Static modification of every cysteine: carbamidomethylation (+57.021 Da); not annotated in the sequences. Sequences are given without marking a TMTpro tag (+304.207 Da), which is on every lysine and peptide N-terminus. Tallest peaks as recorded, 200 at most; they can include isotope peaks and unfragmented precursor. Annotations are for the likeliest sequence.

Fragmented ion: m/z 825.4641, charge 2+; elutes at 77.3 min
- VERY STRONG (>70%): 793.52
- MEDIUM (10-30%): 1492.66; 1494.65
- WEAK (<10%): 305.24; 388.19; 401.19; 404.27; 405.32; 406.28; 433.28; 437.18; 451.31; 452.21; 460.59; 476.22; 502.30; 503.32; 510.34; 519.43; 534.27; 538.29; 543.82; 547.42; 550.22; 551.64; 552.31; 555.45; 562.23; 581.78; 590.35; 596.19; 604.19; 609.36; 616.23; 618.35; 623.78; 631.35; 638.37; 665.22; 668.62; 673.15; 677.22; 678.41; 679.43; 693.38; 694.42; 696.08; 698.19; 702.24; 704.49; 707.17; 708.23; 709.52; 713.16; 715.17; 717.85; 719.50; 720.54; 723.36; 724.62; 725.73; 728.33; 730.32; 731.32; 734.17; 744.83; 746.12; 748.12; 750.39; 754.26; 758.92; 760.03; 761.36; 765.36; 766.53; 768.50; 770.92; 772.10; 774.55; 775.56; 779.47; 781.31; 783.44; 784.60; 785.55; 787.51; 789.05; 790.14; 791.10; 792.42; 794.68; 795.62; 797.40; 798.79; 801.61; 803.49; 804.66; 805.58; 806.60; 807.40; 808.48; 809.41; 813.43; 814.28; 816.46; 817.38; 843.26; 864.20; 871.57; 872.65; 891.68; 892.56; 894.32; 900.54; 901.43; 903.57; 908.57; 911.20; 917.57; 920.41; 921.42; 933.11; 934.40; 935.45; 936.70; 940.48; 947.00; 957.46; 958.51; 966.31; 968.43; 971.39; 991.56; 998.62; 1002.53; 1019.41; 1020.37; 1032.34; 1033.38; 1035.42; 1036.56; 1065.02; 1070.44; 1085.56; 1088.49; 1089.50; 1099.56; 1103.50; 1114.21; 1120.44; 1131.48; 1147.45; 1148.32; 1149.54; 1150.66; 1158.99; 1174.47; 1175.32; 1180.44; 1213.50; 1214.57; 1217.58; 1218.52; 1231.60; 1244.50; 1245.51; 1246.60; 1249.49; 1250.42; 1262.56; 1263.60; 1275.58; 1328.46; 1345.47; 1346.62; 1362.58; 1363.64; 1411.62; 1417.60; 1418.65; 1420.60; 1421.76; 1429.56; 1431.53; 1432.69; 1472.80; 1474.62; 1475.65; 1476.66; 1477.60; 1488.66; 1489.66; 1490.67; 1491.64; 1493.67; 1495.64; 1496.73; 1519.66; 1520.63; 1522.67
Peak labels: 730.32 (y6), 957.46 (y9), 1088.49 (y10), 1217.58 (y11), 433.28 (b1), 562.23 (b2), 693.38 (b3), 807.40 (b5), 920.41 (b6), 1019.41 (b7), 1249.49 (b9), 1475.65 (b11), 816.46 (parent-18^2+), 694.42 (b3 iso1), 731.32 (y6 iso1), 808.48 (b5 iso1), 921.42 (b6 iso1), 958.51 (y9 iso1), 1020.37 (b7 iso1), 1089.50 (y10 iso1), 1218.52 (y11 iso1), 1250.42 (b9 iso1), 1476.66 (b11 iso1)
Best hit: QEMGGIVTELIR (very strong, 99%)
Elemental formula: C65[13C]7H125N17[15N]2O22S | Calculated mass: 1648.9143 Da | Precursor mass error: -0.4 ppm | Cleavages seen: 8 of 11 | Organism: Homo sapiens | Order not shown by the fragments: T8-E9

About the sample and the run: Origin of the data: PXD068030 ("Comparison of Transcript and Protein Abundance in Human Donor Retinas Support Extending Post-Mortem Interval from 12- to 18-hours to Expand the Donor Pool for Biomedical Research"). The sample comes from Homo sapiens. Conditions of this sample: material: retina (macular punch inferior to fovea); mixed in multiplex: post-mortem interval 12 h and 18 h, 7 donors; fraction: high pH fraction 25% acetonitrile. Enzyme used for proteolysis: trypsin. For these measurements the instrument was Orbitrap Eclipse and fragmentation was done by CID. Fragment masses are of low resolution, good to about 0.5 m/z.